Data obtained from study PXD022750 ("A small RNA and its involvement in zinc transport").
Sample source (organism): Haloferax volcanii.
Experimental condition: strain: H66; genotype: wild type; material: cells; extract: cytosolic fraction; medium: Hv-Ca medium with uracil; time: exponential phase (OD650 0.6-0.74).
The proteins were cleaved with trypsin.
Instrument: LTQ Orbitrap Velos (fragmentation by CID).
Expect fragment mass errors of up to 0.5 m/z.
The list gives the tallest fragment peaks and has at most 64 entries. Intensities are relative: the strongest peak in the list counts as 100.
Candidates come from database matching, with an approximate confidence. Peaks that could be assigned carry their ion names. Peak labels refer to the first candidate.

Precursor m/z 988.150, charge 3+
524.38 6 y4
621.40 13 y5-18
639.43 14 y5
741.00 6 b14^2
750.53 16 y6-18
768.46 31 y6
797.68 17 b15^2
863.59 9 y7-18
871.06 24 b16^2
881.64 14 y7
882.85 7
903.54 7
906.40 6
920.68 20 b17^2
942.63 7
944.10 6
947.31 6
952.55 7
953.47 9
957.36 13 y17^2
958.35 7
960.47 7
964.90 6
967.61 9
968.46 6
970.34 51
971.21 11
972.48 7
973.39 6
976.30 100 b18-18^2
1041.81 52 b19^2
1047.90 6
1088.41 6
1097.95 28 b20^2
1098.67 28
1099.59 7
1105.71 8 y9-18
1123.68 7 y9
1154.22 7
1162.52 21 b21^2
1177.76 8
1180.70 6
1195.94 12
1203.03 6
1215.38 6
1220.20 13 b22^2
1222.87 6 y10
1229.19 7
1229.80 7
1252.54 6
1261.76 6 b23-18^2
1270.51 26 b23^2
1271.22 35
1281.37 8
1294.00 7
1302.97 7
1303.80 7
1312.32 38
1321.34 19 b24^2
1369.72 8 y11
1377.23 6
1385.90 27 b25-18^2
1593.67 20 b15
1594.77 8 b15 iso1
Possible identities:
  DPQFGPLM[+15.9949]M[+15.9949]FGLGGIFVEILEDTTFR: 0.90
Chemical formula: C136H204N30O40S2; Theoretical neutral mass: 2961.4293 Da; Bond coverage: 11 of 25; Residues whose order the peaks leave open: D1-M9, F10-G14, E18-I19, F25-R26